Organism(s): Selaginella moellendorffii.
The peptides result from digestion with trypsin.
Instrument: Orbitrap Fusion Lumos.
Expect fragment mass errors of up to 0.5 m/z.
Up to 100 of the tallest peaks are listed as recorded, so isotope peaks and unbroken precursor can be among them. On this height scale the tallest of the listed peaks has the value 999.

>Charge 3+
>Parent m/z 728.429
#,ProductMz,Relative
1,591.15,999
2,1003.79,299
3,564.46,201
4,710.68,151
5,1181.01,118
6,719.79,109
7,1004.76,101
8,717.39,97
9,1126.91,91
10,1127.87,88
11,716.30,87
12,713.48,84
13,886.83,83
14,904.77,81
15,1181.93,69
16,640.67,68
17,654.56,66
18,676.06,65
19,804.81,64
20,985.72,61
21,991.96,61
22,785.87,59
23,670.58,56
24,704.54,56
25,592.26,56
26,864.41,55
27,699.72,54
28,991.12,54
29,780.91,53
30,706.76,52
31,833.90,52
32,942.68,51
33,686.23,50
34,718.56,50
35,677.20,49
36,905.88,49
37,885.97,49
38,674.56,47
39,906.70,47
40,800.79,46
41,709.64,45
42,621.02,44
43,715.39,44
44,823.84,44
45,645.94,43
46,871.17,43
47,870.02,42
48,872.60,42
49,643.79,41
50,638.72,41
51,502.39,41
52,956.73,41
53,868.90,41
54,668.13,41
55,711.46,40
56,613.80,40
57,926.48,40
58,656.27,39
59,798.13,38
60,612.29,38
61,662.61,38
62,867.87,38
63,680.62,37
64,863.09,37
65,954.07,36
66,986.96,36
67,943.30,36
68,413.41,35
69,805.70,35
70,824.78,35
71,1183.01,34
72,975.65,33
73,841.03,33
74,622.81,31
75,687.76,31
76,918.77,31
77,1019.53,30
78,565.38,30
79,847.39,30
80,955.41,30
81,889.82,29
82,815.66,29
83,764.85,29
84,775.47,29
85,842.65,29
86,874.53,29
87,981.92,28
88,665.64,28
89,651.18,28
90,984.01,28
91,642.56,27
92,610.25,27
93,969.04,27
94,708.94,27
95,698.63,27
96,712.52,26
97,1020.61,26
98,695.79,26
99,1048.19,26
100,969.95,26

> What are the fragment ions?
800.79	y7
1181.01	y11
591.15	y11^2
413.41	b4
904.77	b9
1003.79	b10
905.88	b9 iso1
1004.76	b10 iso1
1181.93	y11 iso1

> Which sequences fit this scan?
- DALLSLGYAVPPSVLQILVSK (98%)

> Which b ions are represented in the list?
b4, b9 and b10.

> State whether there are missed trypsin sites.
The peptide contains none.

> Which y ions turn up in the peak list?
y7 and y11.

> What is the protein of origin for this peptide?
EF-hand domain-containing protein (SELMODRAFT_58941, D8RZA0), residues 119 to 139 (other genes whose proteins hold it: 1).